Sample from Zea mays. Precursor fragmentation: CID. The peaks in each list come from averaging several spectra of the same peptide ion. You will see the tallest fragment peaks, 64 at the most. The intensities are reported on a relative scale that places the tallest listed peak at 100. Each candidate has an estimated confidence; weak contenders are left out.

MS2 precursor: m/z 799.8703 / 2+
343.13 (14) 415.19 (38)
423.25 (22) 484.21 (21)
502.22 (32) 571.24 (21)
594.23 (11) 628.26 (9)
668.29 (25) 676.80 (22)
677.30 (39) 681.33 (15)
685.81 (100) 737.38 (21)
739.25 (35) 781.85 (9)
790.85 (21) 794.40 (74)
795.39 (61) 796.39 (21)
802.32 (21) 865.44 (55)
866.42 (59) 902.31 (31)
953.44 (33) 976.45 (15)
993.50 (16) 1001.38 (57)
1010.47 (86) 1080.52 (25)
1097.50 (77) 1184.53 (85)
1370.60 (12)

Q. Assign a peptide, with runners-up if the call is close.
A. DIWSSGSANEEYLK
Match confidence: 99%

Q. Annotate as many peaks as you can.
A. y12^2 at 685.81, y9 at 1010.47, y11 at 1184.53, y10 at 1097.50, y12-NH3^2 at 677.30, b3 at 415.19, y8 at 953.44, b4 at 502.22, y12-H2O^2 at 676.80, y3 at 423.25, b5-H2O at 571.24, b4-H2O at 484.21, precursor-H2O^2 at 790.85, y5 at 681.33, y12 at 1370.60, b6-H2O at 628.26

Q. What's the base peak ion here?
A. Ion: y12^2. m/z: 685.81. Corresponds to the last 12 residues (WSSGSANEEYLK), charge 2+.

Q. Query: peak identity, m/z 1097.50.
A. m/z 1097.50 is y10: the last 10 residues (SGSANEEYLK), charge 1+.

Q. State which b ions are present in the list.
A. b3 and b4.